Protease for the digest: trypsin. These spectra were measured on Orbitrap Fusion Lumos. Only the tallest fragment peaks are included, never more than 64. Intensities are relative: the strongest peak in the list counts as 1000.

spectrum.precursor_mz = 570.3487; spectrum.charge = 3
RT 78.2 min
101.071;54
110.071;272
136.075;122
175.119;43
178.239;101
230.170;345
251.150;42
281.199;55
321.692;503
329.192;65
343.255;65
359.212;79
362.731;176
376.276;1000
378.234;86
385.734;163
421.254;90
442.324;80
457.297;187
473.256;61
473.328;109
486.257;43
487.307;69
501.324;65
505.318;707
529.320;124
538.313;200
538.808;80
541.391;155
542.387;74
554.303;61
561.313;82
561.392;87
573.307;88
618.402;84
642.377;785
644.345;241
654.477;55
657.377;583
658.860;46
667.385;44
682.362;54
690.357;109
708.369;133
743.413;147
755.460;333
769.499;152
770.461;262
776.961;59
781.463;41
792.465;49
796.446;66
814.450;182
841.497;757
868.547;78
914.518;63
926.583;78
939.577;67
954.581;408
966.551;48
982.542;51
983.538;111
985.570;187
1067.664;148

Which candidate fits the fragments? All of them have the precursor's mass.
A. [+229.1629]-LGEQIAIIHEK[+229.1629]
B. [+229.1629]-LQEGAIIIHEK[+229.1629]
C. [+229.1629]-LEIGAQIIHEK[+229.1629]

[+229.1629]-LGEQIAIIHEK[+229.1629], candidate A.

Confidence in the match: confident
Assigned peaks: 376.276 -> y1+; 642.377 -> y3+; 841.497 -> b6+; 505.318 -> y2+; 657.377 -> b4+; 321.692 -> y3++; 954.581 -> b7+; 230.170 -> whole tag; 755.460 -> y4+; 110.071 -> H immonium; 770.461 -> b5+; 1067.664 -> b8+; 529.320 -> b3+; 378.234 -> y4++; 926.583 -> a7+; 868.547 -> y5+; 487.307 -> y2-H2O+; 939.577 -> y6+; 343.255 -> b1+; 501.324 -> a3+; 101.071 -> Q immonium; 667.385 -> b10++; 251.150 -> internal-IH